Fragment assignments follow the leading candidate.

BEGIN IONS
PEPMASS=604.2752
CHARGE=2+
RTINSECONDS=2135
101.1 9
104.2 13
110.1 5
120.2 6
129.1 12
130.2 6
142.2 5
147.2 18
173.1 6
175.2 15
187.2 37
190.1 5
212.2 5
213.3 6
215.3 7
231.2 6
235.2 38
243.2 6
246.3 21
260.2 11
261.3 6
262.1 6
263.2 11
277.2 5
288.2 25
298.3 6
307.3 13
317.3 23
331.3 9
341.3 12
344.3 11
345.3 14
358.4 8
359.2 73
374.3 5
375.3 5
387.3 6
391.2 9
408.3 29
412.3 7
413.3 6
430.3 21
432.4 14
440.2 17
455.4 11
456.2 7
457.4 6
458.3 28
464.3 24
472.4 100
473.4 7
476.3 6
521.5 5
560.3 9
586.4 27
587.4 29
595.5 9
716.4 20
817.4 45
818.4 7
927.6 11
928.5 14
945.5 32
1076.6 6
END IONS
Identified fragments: 175.2 y1; 235.2 a2; 263.2 b2; 375.3 y3; 391.2 b3; 455.4 y4-NH3; 464.3 a4 or y8-H2O²⁺; 472.4 y4; 587.4 y5; 595.5 precursor-H2O²⁺; 716.4 y6; 817.4 y7; 818.4 y7 M+1; 927.6 y8-H2O; 928.5 y8-NH3; 945.5 y8; 1076.6 y9
Suggested sequence: MMQTEDPTVR
Estimated probability: 0.99
Modifications: none; Bonds covered: 8 of 9; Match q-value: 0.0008; From protein: Putative virion structural protein 1 (SPN3US_0045, G5DED8); Species: Salmonella phage

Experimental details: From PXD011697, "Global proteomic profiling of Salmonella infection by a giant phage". The sample was obtained from Salmonella phage SPN3US. The sample: material: cells; medium: M9CA medium with glucose. The protease used was trypsin. MS instrument: Orbitrap Fusion Lumos. Fragments were measured at unit resolution, so match them within 0.5 m/z.